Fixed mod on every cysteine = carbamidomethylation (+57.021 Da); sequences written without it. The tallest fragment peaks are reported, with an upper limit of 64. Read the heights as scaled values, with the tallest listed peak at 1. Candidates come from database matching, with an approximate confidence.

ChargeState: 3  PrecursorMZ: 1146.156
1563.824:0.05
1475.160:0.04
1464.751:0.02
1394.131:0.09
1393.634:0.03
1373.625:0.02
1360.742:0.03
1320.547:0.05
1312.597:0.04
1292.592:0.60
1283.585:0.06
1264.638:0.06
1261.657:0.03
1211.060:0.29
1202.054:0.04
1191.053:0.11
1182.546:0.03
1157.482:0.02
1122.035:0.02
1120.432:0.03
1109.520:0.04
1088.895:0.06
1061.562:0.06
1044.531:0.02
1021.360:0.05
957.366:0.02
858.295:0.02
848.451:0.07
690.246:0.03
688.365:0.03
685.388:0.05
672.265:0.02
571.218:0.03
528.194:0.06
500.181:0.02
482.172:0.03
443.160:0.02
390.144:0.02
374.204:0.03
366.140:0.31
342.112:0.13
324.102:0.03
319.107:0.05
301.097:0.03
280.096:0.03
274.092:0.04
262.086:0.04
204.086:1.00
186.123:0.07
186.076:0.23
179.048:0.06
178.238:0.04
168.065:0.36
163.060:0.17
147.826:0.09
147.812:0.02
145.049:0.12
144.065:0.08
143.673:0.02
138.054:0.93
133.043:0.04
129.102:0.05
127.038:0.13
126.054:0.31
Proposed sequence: STGKPTLYNVSLVM(+15.99)SDTAGTCY carrying about 1054 Da of N-glycan of unsettled composition, taking the precursor as the M+1 isotope peak - 0.90
Peak labels:
- 133.043: imm. C(cam)
- 138.054: ox HexNAc fragment
- 144.065: ox HexNAc fragment
- 168.065: ox HexNAc-2H2O
- 186.076: ox HexNAc-H2O
- 186.123: internal GK
- 204.086: ox HexNAc
- 262.086: internal TC
- 301.097: internal GTC-H2O
- 319.107: internal GTC
- 324.102: y2-H2O
- 342.112: y2
- 366.140: ox HexHexNAc
- 374.204: b4
- 390.144: internal AGTC
- 443.160: y3
- 482.172: y4-H2O
- 500.181: y4
- 528.194: ox Hex2HexNAc
- 571.218: y5
- 672.265: y6
- 685.388: b7
- 688.365: internal PTLYNV
- 848.451: b8
- 957.366: y9-CH4SO
- 1021.360: y9
- 1044.531: b10-NH3
- 1061.562: b10
- 1120.432: y10
- 1191.053: Y0++
- 1292.592: Y1++
- 1320.547: y12
- 1360.742: b13
- 1394.131: Y2++
- 1475.160: Y3++

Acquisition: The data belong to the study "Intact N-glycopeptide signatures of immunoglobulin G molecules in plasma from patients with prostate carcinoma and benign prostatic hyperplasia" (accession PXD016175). The sample: organism: Homo sapiens; material: blood plasma, purified IgG; clinical group: benign prostatic hyperplasia; extract: HILIC N-glycopeptide enrichment. Digested with trypsin. The peptide ions were fragmented by HCD; the mass spectrometer was Orbitrap Fusion Lumos.